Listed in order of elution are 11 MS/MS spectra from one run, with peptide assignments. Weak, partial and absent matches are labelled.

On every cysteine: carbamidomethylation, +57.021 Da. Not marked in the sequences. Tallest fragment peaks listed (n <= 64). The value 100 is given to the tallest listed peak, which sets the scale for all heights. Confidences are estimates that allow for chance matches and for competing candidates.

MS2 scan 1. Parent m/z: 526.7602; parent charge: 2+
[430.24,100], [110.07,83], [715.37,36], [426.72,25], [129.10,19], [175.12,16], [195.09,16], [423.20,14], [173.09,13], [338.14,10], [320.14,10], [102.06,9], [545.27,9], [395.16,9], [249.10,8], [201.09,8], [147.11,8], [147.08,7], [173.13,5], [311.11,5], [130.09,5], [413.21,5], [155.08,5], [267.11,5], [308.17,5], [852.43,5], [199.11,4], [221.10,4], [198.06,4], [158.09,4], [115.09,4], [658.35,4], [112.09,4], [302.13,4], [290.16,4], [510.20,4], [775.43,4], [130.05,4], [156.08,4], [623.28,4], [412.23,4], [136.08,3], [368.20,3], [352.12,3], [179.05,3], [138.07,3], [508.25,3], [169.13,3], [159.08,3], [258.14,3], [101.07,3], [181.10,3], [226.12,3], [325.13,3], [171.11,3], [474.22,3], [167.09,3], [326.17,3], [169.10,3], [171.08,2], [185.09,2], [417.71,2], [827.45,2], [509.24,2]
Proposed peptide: AEHGIDPTGR (prob. 0.99)
Labelled peaks:
[430.24,100] "y4", [110.07,83] "imm(H)", [715.37,36] "y7", [426.72,25] "y8 2+", [129.10,19] "?", [175.12,16] "y1", [195.09,16] "int. HG", [423.20,14] "int. HGID", [173.09,13] "a2", [338.14,10] "b3", [320.14,10] "b3-H2O", [102.06,9] "imm(E)", [545.27,9] "y5", [395.16,9] "b4", [249.10,8] "int. EH-H2O", [201.09,8] "b2", [147.11,8] "?", [147.08,7] "?", [173.13,5] "?", [311.11,5] "?", [130.09,5] "?", [413.21,5] "y4-NH3", [155.08,5] "?", [267.11,5] "int. EH", [308.17,5] "int. HGI", [852.43,5] "y8", [199.11,4] "int. PT", [221.10,4] "?", [198.06,4] "?", [158.09,4] "y1-NH3", [115.09,4] "?", [658.35,4] "y6", [112.09,4] "imm(R-NH3)", [302.13,4] "?", [290.16,4] "?", [510.20,4] "?", [775.43,4] "?", [130.05,4] "?", [156.08,4] "?", [623.28,4] "b6", [412.23,4] "y4-H2O", [136.08,3] "?", [368.20,3] "?", [352.12,3] "?", [179.05,3] "?", [138.07,3] "?", [508.25,3] "b5", [169.13,3] "?", [159.08,3] "int. TG", [258.14,3] "?", [101.07,3] "?", [181.10,3] "int. PT-H2O", [226.12,3] "?", [325.13,3] "?", [171.11,3] "int. GI", [474.22,3] "?", [167.09,3] "int. HG-CO", [326.17,3] "int. IDP", [169.10,3] "?", [171.08,2] "?", [185.09,2] "?", [417.71,2] "y8-H2O 2+", [827.45,2] "?", [509.24,2] "?"

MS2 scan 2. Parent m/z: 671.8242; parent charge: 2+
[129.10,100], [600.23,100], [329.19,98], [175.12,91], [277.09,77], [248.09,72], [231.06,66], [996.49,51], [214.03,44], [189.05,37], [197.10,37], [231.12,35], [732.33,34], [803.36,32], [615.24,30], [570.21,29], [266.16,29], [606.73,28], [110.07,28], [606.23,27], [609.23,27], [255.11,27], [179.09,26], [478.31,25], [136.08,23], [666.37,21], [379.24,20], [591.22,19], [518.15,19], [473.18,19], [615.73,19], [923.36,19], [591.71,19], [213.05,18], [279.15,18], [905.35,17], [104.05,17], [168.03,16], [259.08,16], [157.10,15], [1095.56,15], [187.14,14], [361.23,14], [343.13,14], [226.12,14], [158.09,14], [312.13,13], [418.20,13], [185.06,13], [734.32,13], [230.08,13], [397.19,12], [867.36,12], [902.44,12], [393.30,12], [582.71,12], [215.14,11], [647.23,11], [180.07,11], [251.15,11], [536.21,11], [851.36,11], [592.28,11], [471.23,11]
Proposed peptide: KHIVGMTGDGVND (prob. 0.99)
Labelled peaks:
[129.10,100] "?", [600.23,100] "?", [329.19,98] "?", [175.12,91] "?", [277.09,77] "?", [248.09,72] "y2", [231.06,66] "y2-NH3", [996.49,51] "b10", [214.03,44] "?", [189.05,37] "?", [197.10,37] "?", [231.12,35] "?", [732.33,34] "?", [803.36,32] "?", [615.24,30] "?", [570.21,29] "?", [266.16,29] "b2", [606.73,28] "?", [110.07,28] "imm(H)", [606.23,27] "?", [609.23,27] "?", [255.11,27] "?", [179.09,26] "?", [478.31,25] "b4", [136.08,23] "?", [666.37,21] "b6", [379.24,20] "b3", [591.22,19] "?", [518.15,19] "?", [473.18,19] "?", [615.73,19] "?", [923.36,19] "?", [591.71,19] "?", [213.05,18] "?", [279.15,18] "?", [905.35,17] "?", [104.05,17] "imm(M)", [168.03,16] "?", [259.08,16] "?", [157.10,15] "?", [1095.56,15] "b11", [187.14,14] "?", [361.23,14] "b3-H2O", [343.13,14] "?", [226.12,14] "?", [158.09,14] "?", [312.13,13] "?", [418.20,13] "?", [185.06,13] "?", [734.32,13] "?", [230.08,13] "y2-H2O", [397.19,12] "?", [867.36,12] "?", [902.44,12] "?", [393.30,12] "?", [582.71,12] "?", [215.14,11] "?", [647.23,11] "?", [180.07,11] "?", [251.15,11] "?", [536.21,11] "?", [851.36,11] "?", [592.28,11] "?", [471.23,11] "?"

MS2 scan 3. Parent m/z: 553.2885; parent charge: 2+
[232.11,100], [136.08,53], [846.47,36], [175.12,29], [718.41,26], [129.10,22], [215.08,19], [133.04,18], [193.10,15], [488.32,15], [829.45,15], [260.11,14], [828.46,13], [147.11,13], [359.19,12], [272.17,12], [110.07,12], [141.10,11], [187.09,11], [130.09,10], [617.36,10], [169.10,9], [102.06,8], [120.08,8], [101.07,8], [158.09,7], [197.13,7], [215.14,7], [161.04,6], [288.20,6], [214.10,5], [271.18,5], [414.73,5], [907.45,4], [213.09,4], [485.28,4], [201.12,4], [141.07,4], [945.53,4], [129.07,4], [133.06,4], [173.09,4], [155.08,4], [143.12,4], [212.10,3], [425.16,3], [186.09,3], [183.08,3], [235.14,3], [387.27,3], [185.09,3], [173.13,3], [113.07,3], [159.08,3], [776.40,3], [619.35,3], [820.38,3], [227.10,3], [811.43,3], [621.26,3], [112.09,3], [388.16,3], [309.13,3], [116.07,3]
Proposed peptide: CVQTETVLR (prob. 0.99)
Labelled peaks:
[232.11,100] "a2", [136.08,53] "?", [846.47,36] "y7", [175.12,29] "y1", [718.41,26] "y6", [129.10,22] "?", [215.08,19] "?", [133.04,18] "a1", [193.10,15] "?", [488.32,15] "y4", [829.45,15] "y7-NH3", [260.11,14] "b2", [828.46,13] "y7-H2O", [147.11,13] "?", [359.19,12] "?", [272.17,12] "?", [110.07,12] "?", [141.10,11] "?", [187.09,11] "?", [130.09,10] "?", [617.36,10] "y5", [169.10,9] "?", [102.06,8] "imm(E)", [120.08,8] "?", [101.07,8] "imm(Q)", [158.09,7] "y1-NH3", [197.13,7] "?", [215.14,7] "?", [161.04,6] "?", [288.20,6] "y2", [214.10,5] "?", [271.18,5] "y2-NH3", [414.73,5] "y7-H2O 2+", [907.45,4] "?", [213.09,4] "?", [485.28,4] "?", [201.12,4] "int. TV", [141.07,4] "?", [945.53,4] "y8", [129.07,4] "?", [133.06,4] "?", [173.09,4] "?", [155.08,4] "?", [143.12,4] "?", [212.10,3] "?", [425.16,3] "?", [186.09,3] "?", [183.08,3] "?", [235.14,3] "?", [387.27,3] "y3", [185.09,3] "?", [173.13,3] "int. TV-CO", [113.07,3] "?", [159.08,3] "?", [776.40,3] "?", [619.35,3] "?", [820.38,3] "?", [227.10,3] "?", [811.43,3] "?", [621.26,3] "?", [112.09,3] "imm(R-NH3)", [388.16,3] "b3", [309.13,3] "?", [116.07,3] "?"

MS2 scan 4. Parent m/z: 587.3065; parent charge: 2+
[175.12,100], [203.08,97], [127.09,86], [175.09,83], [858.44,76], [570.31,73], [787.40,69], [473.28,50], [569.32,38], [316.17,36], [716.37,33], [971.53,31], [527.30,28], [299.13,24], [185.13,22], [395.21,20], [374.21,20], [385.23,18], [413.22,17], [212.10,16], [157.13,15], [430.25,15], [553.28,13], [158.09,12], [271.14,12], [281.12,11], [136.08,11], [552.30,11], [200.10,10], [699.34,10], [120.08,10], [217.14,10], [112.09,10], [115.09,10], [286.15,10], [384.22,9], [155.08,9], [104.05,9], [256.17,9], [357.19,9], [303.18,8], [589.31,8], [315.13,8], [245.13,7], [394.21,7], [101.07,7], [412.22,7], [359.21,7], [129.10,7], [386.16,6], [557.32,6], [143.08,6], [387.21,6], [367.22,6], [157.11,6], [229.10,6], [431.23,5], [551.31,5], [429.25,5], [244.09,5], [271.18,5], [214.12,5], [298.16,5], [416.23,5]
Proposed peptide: AMLAAQDVAQR (prob. 0.99)
Labelled peaks:
[175.12,100] "y1", [203.08,97] "b2", [127.09,86] "?", [175.09,83] "a2", [858.44,76] "y8", [570.31,73] "?", [787.40,69] "y7", [473.28,50] "y4", [569.32,38] "?", [316.17,36] "b3", [716.37,33] "y6", [971.53,31] "y9", [527.30,28] "?", [299.13,24] "?", [185.13,22] "int. LA", [395.21,20] "?", [374.21,20] "y3", [385.23,18] "?", [413.22,17] "?", [212.10,16] "?", [157.13,15] "int. LA-CO", [430.25,15] "?", [553.28,13] "?", [158.09,12] "y1-NH3", [271.14,12] "?", [281.12,11] "?", [136.08,11] "?", [552.30,11] "?", [200.10,10] "int. AQ", [699.34,10] "y6-NH3", [120.08,10] "?", [217.14,10] "int. ML-CO", [112.09,10] "imm(R-NH3)", [115.09,10] "int. AA-CO", [286.15,10] "y2-NH3", [384.22,9] "int. LAAQ", [155.08,9] "?", [104.05,9] "imm(M)", [256.17,9] "?", [357.19,9] "y3-NH3", [303.18,8] "y2", [589.31,8] "?", [315.13,8] "int. AQD", [245.13,7] "int. ML", [394.21,7] "y7 2+", [101.07,7] "imm(Q)", [412.22,7] "?", [359.21,7] "a4", [129.10,7] "?", [386.16,6] "?", [557.32,6] "?", [143.08,6] "int. AA", [387.21,6] "b4", [367.22,6] "?", [157.11,6] "y1-H2O", [229.10,6] "?", [431.23,5] "?", [551.31,5] "?", [429.25,5] "?", [244.09,5] "int. QD", [271.18,5] "?", [214.12,5] "?", [298.16,5] "b3-H2O", [416.23,5] "?"

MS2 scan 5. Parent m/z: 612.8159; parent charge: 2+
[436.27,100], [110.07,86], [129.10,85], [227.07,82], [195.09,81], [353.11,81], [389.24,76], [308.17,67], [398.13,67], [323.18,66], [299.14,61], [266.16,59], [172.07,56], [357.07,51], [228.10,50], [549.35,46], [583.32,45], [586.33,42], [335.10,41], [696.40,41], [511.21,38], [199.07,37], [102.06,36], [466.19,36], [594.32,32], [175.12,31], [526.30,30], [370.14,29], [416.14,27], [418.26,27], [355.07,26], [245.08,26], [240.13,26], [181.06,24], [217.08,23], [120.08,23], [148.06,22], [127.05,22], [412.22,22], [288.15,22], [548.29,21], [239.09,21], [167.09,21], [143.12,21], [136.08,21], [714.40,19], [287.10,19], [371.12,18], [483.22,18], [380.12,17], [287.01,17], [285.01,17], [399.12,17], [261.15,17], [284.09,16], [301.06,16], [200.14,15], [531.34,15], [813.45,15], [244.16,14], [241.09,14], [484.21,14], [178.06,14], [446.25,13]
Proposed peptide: EDGNILGHKLE (prob. 0.99)
Labelled peaks:
[436.27,100] "int. LGHK", [110.07,86] "imm(H)", [129.10,85] "?", [227.07,82] "b2-H2O", [195.09,81] "?", [353.11,81] "?", [389.24,76] "y3", [308.17,67] "int. LGH", [398.13,67] "b4-H2O", [323.18,66] "int. GHK", [299.14,61] "?", [266.16,59] "?", [172.07,56] "?", [357.07,51] "?", [228.10,50] "?", [549.35,46] "?", [583.32,45] "y5", [586.33,42] "?", [335.10,41] "?", [696.40,41] "y6", [511.21,38] "b5-H2O", [199.07,37] "?", [102.06,36] "a1", [466.19,36] "?", [594.32,32] "?", [175.12,31] "?", [526.30,30] "y4", [370.14,29] "?", [416.14,27] "b4", [418.26,27] "?", [355.07,26] "?", [245.08,26] "b2", [240.13,26] "?", [181.06,24] "?", [217.08,23] "a2", [120.08,23] "?", [148.06,22] "y1", [127.05,22] "?", [412.22,22] "?", [288.15,22] "?", [548.29,21] "y10 2+", [239.09,21] "?", [167.09,21] "?", [143.12,21] "?", [136.08,21] "?", [714.40,19] "?", [287.10,19] "int. DGN", [371.12,18] "?", [483.22,18] "?", [380.12,17] "?", [287.01,17] "?", [285.01,17] "?", [399.12,17] "b4-NH3", [261.15,17] "y2", [284.09,16] "b3-H2O", [301.06,16] "?", [200.14,15] "?", [531.34,15] "?", [813.45,15] "?", [244.16,14] "?", [241.09,14] "?", [484.21,14] "?", [178.06,14] "?", [446.25,13] "?"

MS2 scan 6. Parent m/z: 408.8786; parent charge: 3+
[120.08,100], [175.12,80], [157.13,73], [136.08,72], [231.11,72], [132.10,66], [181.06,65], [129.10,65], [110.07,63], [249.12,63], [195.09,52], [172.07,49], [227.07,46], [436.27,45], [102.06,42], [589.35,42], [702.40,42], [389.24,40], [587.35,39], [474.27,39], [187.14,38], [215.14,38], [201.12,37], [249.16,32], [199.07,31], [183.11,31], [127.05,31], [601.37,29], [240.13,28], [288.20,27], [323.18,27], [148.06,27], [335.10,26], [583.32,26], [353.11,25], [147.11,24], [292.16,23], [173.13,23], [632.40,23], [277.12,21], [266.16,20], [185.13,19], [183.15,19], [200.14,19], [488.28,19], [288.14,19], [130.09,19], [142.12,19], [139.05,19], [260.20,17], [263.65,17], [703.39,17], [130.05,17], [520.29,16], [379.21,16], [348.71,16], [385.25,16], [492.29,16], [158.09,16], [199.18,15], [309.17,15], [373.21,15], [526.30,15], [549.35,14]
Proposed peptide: EDGNILGHKLE (prob. 0.75)
Labelled peaks:
[120.08,100] "?", [175.12,80] "?", [157.13,73] "?", [136.08,72] "?", [231.11,72] "?", [132.10,66] "?", [181.06,65] "?", [129.10,65] "?", [110.07,63] "imm(H)", [249.12,63] "?", [195.09,52] "?", [172.07,49] "?", [227.07,46] "b2-H2O", [436.27,45] "?", [102.06,42] "a1", [589.35,42] "?", [702.40,42] "?", [389.24,40] "y3", [587.35,39] "?", [474.27,39] "?", [187.14,38] "?", [215.14,38] "?", [201.12,37] "?", [249.16,32] "?", [199.07,31] "?", [183.11,31] "?", [127.05,31] "?", [601.37,29] "?", [240.13,28] "?", [288.20,27] "?", [323.18,27] "?", [148.06,27] "y1", [335.10,26] "?", [583.32,26] "y5", [353.11,25] "?", [147.11,24] "?", [292.16,23] "y5 2+", [173.13,23] "?", [632.40,23] "?", [277.12,21] "?", [266.16,20] "?", [185.13,19] "?", [183.15,19] "?", [200.14,19] "?", [488.28,19] "?", [288.14,19] "?", [130.09,19] "?", [142.12,19] "?", [139.05,19] "?", [260.20,17] "?", [263.65,17] "y4 2+", [703.39,17] "?", [130.05,17] "y1-H2O", [520.29,16] "?", [379.21,16] "?", [348.71,16] "y6 2+", [385.25,16] "?", [492.29,16] "?", [158.09,16] "?", [199.18,15] "?", [309.17,15] "?", [373.21,15] "?", [526.30,15] "y4", [549.35,14] "?"

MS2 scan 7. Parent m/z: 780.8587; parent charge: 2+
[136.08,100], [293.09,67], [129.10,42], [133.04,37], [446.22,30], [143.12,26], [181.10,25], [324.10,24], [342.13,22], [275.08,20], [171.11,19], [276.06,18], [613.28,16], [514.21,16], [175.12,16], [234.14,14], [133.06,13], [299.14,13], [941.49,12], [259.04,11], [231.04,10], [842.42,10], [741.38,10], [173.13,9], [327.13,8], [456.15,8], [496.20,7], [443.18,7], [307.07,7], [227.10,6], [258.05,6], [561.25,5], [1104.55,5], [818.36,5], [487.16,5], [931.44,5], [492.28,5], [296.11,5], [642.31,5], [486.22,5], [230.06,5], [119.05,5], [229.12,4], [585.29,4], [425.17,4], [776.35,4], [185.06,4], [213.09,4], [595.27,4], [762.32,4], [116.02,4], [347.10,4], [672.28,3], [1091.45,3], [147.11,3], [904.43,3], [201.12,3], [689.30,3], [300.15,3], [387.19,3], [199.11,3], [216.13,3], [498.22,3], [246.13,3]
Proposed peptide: AVLDACLEQDPDSK (prob. 0.90)
Labelled peaks:
[136.08,100] "?", [293.09,67] "?", [129.10,42] "y1-H2O", [133.04,37] "imm(C(cam))", [446.22,30] "y4", [143.12,26] "a2", [181.10,25] "?", [324.10,24] "?", [342.13,22] "?", [275.08,20] "?", [171.11,19] "b2", [276.06,18] "?", [613.28,16] "?", [514.21,16] "?", [175.12,16] "?", [234.14,14] "y2", [133.06,13] "?", [299.14,13] "?", [941.49,12] "?", [259.04,11] "?", [231.04,10] "?", [842.42,10] "?", [741.38,10] "?", [173.13,9] "?", [327.13,8] "?", [456.15,8] "?", [496.20,7] "?", [443.18,7] "?", [307.07,7] "?", [227.10,6] "?", [258.05,6] "?", [561.25,5] "y5", [1104.55,5] "?", [818.36,5] "y7", [487.16,5] "?", [931.44,5] "y8", [492.28,5] "?", [296.11,5] "?", [642.31,5] "?", [486.22,5] "?", [230.06,5] "?", [119.05,5] "?", [229.12,4] "?", [585.29,4] "?", [425.17,4] "?", [776.35,4] "?", [185.06,4] "?", [213.09,4] "?", [595.27,4] "?", [762.32,4] "?", [116.02,4] "?", [347.10,4] "?", [672.28,3] "y6-NH3", [1091.45,3] "y9", [147.11,3] "y1", [904.43,3] "?", [201.12,3] "?", [689.30,3] "y6", [300.15,3] "?", [387.19,3] "?", [199.11,3] "?", [216.13,3] "y2-H2O", [498.22,3] "?", [246.13,3] "?"

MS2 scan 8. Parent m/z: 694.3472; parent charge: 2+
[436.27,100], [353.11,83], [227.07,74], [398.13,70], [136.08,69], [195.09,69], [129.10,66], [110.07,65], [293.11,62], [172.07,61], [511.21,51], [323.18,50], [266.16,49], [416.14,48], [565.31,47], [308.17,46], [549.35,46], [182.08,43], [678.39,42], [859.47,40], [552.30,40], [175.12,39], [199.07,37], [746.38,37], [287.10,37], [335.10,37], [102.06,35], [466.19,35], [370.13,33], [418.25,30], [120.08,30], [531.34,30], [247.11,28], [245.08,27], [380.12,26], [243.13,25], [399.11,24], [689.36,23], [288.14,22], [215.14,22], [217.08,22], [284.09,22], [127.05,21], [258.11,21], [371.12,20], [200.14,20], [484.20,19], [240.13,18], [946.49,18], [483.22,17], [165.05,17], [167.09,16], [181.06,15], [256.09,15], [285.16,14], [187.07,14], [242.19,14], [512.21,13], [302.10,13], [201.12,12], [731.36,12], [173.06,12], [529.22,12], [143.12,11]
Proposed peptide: EDGNILGHKLEY (prob. 0.99)
Labelled peaks:
[436.27,100] "int. LGHK", [353.11,83] "?", [227.07,74] "b2-H2O", [398.13,70] "b4-H2O", [136.08,69] "imm(Y)", [195.09,69] "?", [129.10,66] "?", [110.07,65] "imm(H)", [293.11,62] "y2-H2O", [172.07,61] "?", [511.21,51] "b5-H2O", [323.18,50] "int. GHK", [266.16,49] "?", [416.14,48] "b4", [565.31,47] "?", [308.17,46] "int. LGH", [549.35,46] "?", [182.08,43] "y1", [678.39,42] "?", [859.47,40] "y7", [552.30,40] "y4", [175.12,39] "?", [199.07,37] "?", [746.38,37] "y6", [287.10,37] "int. DGN", [335.10,37] "?", [102.06,35] "a1", [466.19,35] "?", [370.13,33] "?", [418.25,30] "?", [120.08,30] "?", [531.34,30] "?", [247.11,28] "?", [245.08,27] "b2", [380.12,26] "?", [243.13,25] "?", [399.11,24] "b4-NH3", [689.36,23] "y5", [288.14,22] "?", [215.14,22] "?", [217.08,22] "a2", [284.09,22] "b3-H2O", [127.05,21] "?", [258.11,21] "?", [371.12,20] "?", [200.14,20] "?", [484.20,19] "?", [240.13,18] "?", [946.49,18] "?", [483.22,17] "?", [165.05,17] "?", [167.09,16] "?", [181.06,15] "?", [256.09,15] "?", [285.16,14] "int. GNI", [187.07,14] "?", [242.19,14] "?", [512.21,13] "?", [302.10,13] "b3", [201.12,12] "?", [731.36,12] "?", [173.06,12] "?", [529.22,12] "b5", [143.12,11] "?"

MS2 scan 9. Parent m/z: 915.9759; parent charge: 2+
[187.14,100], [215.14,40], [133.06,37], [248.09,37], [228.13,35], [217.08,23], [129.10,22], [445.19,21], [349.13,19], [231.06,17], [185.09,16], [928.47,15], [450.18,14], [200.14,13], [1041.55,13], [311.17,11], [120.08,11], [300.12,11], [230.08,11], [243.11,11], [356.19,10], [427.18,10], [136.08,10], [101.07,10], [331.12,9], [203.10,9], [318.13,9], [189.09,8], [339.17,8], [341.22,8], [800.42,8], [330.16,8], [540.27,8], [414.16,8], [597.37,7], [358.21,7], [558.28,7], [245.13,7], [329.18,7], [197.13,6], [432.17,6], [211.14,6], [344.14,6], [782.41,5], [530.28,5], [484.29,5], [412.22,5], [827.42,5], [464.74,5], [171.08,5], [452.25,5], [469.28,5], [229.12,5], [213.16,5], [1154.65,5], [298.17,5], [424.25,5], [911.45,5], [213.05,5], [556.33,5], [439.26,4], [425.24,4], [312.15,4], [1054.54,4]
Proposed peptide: TIDDLKNQILNLTTDN (prob. 0.99)
Labelled peaks:
[187.14,100] "a2", [215.14,40] "b2", [133.06,37] "y1", [248.09,37] "y2", [228.13,35] "int. LN", [217.08,23] "int. TD", [129.10,22] "?", [445.19,21] "b4", [349.13,19] "y3", [231.06,17] "y2-NH3", [185.09,16] "int. TT-H2O", [928.47,15] "b8", [450.18,14] "y4", [200.14,13] "int. LN-CO", [1041.55,13] "b9", [311.17,11] "int. NLT-H2O", [120.08,11] "?", [300.12,11] "int. TTD-H2O", [230.08,11] "y2-H2O", [243.11,11] "int. NQ", [356.19,10] "int. NQI", [427.18,10] "b4-H2O", [136.08,10] "?", [101.07,10] "imm(Q)", [331.12,9] "y3-H2O", [203.10,9] "int. TT", [318.13,9] "int. TTD", [189.09,8] "int. TD-CO", [339.17,8] "?", [341.22,8] "int. ILN", [800.42,8] "b7", [330.16,8] "b3", [540.27,8] "b5-H2O", [414.16,8] "?", [597.37,7] "?", [358.21,7] "?", [558.28,7] "b5", [245.13,7] "?", [329.18,7] "int. NLT", [197.13,6] "b2-H2O", [432.17,6] "y4-H2O", [211.14,6] "?", [344.14,6] "int. IDD", [782.41,5] "b7-H2O", [530.28,5] "a5", [484.29,5] "int. LKNQ", [412.22,5] "?", [827.42,5] "?", [464.74,5] "b8 2+", [171.08,5] "?", [452.25,5] "?", [469.28,5] "int. NQIL", [229.12,5] "int. ID", [213.16,5] "?", [1154.65,5] "b10", [298.17,5] "?", [424.25,5] "?", [911.45,5] "b8-NH3", [213.05,5] "?", [556.33,5] "?", [439.26,4] "?", [425.24,4] "?", [312.15,4] "b3-H2O", [1054.54,4] "?"

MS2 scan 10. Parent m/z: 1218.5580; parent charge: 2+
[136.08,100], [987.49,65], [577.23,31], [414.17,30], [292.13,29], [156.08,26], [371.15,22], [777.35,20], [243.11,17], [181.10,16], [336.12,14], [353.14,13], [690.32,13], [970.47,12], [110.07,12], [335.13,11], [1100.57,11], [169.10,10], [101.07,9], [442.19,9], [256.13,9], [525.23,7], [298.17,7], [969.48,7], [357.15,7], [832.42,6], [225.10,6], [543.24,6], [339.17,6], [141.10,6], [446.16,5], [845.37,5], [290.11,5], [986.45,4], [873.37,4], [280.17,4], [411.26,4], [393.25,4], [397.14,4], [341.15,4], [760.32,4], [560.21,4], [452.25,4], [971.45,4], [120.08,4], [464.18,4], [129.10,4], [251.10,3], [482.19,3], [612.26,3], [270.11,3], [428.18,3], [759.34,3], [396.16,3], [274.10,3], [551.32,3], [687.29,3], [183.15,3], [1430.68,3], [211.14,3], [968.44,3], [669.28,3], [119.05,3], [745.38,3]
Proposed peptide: GDYQPASDATSGWLPLSLYGNSH (prob. 0.99)
Labelled peaks:
[136.08,100] "imm(Y)", [987.49,65] "y9", [577.23,31] "y5", [414.17,30] "y4", [292.13,29] "int. YQ", [156.08,26] "y1", [371.15,22] "int. PASD", [777.35,20] "y7", [243.11,17] "y2", [181.10,16] "?", [336.12,14] "b3", [353.14,13] "?", [690.32,13] "y6", [970.47,12] "y9-NH3", [110.07,12] "imm(H)", [335.13,11] "int. YGN", [1100.57,11] "y10", [169.10,10] "int. PA", [101.07,9] "imm(Q)", [442.19,9] "int. PASDA", [256.13,9] "int. PAS", [525.23,7] "?", [298.17,7] "int. PLS", [969.48,7] "y9-H2O", [357.15,7] "y3", [832.42,6] "?", [225.10,6] "y2-H2O", [543.24,6] "int. PASDAT", [339.17,6] "?", [141.10,6] "int. PA-CO", [446.16,5] "b4-H2O", [845.37,5] "?", [290.11,5] "?", [986.45,4] "?", [873.37,4] "?", [280.17,4] "int. PLS-H2O", [411.26,4] "int. LPLS", [393.25,4] "?", [397.14,4] "y4-NH3", [341.15,4] "?", [760.32,4] "y7-NH3", [560.21,4] "y5-NH3", [452.25,4] "?", [971.45,4] "?", [120.08,4] "?", [464.18,4] "b4", [129.10,4] "?", [251.10,3] "?", [482.19,3] "?", [612.26,3] "?", [270.11,3] "?", [428.18,3] "?", [759.34,3] "y7-H2O", [396.16,3] "y4-H2O", [274.10,3] "int. ASD", [551.32,3] "?", [687.29,3] "?", [183.15,3] "int. LP-CO", [1430.68,3] "?", [211.14,3] "int. LP", [968.44,3] "?", [669.28,3] "?", [119.05,3] "?", [745.38,3] "?"

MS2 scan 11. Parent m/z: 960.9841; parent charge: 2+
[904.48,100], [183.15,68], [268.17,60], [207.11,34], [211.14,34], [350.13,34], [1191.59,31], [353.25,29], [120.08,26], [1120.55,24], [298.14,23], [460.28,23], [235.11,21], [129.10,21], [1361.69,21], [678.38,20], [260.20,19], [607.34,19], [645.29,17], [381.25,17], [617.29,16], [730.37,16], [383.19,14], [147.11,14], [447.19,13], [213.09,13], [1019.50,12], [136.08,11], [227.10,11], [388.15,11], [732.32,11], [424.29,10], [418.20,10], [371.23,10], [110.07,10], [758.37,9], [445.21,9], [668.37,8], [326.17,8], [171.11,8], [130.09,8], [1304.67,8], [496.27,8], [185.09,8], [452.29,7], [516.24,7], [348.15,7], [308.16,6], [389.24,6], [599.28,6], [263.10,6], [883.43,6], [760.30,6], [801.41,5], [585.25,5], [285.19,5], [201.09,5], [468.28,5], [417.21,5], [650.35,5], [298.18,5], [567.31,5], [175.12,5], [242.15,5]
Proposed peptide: SFDPLGLATDPEAFAELK (prob. 0.99)
Labelled peaks:
[904.48,100] "y8", [183.15,68] "int. PL-CO", [268.17,60] "int. PLG", [207.11,34] "a2", [211.14,34] "int. PL", [350.13,34] "b3", [1191.59,31] "y11", [353.25,29] "?", [120.08,26] "imm(F)", [1120.55,24] "y10", [298.14,23] "int. PEA", [460.28,23] "y4", [235.11,21] "b2", [129.10,21] "y1-H2O", [1361.69,21] "y13", [678.38,20] "y6", [260.20,19] "y2", [607.34,19] "y5", [645.29,17] "int. PEAFAE", [381.25,17] "int. PLGL", [617.29,16] "b6", [730.37,16] "b7", [383.19,14] "int. DPLG", [147.11,14] "y1", [447.19,13] "b4", [213.09,13] "int. DP", [1019.50,12] "y9", [136.08,11] "?", [227.10,11] "int. PE", [388.15,11] "?", [732.32,11] "?", [424.29,10] "?", [418.20,10] "?", [371.23,10] "y3-H2O", [110.07,10] "?", [758.37,9] "?", [445.21,9] "int. PEAF", [668.37,8] "?", [326.17,8] "int. DPL", [171.11,8] "int. LG", [130.09,8] "y1-NH3", [1304.67,8] "y12", [496.27,8] "?", [185.09,8] "int. DP-CO", [452.29,7] "int. PLGLA", [516.24,7] "int. PEAFA", [348.15,7] "int. EAF", [308.16,6] "?", [389.24,6] "y3", [599.28,6] "b6-H2O", [263.10,6] "int. FD", [883.43,6] "?", [760.30,6] "?", [801.41,5] "b8", [585.25,5] "?", [285.19,5] "?", [201.09,5] "int. EA", [468.28,5] "?", [417.21,5] "?", [650.35,5] "?", [298.18,5] "?", [567.31,5] "?", [175.12,5] "?", [242.15,5] "int. GLA"

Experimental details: Source organism: Arabidopsis thaliana. Experimental condition: genotype: FER-GFP transgenic; treatment: FER-GFP pull-down. Proteins were proteolysed with trypsin. Instrument and fragmentation method: Q Exactive Plus, HCD.